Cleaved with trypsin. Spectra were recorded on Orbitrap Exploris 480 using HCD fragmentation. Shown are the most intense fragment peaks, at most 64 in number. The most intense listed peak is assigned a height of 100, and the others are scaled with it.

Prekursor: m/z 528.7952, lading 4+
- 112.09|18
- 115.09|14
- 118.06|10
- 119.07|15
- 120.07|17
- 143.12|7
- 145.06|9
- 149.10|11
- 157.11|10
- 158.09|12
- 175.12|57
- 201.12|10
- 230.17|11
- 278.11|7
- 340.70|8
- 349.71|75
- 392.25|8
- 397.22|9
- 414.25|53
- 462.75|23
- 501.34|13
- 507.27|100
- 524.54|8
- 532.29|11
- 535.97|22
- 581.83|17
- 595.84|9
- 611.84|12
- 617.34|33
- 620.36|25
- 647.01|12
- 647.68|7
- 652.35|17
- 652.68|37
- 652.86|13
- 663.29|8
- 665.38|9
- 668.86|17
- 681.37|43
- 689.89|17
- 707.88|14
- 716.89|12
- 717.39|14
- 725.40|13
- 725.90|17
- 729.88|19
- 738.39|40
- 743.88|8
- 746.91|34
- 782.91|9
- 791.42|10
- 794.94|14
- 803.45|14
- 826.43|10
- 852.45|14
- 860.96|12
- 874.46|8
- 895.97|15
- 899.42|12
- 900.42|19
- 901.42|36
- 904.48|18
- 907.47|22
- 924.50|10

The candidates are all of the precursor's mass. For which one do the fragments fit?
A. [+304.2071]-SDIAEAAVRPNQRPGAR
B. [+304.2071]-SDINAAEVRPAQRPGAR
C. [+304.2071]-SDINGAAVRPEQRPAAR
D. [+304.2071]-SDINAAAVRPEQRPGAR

Answer: C

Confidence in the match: 0.99
Marked peaks:
  507.27 b2
  349.71 y6^2
  175.12 y1
  414.25 y4
  681.37 y6-NH3
  738.39 y14-NH3^2
  746.91 y14^2
  617.34 y11-NH3^2
  620.36 b3
  462.75 y8^2
  907.47 y8-NH3
  535.97 y15^3
  112.09 immonium R-NH3
  581.83 y10-NH3^2
  689.89 y13^2
  852.45 y16-NH3^2
  803.45 y15^2
  794.94 y15-NH3^2
  707.88 b11^2
  652.86 y12-NH3^2
  158.09 y1-NH3
  860.96 y16^2
  532.29 y9-NH3^2
  157.11 y1-H2O
  791.42 b5
  924.50 y8
  397.22 y4-NH3
  392.25 b1
  524.54 precursor-NH3^4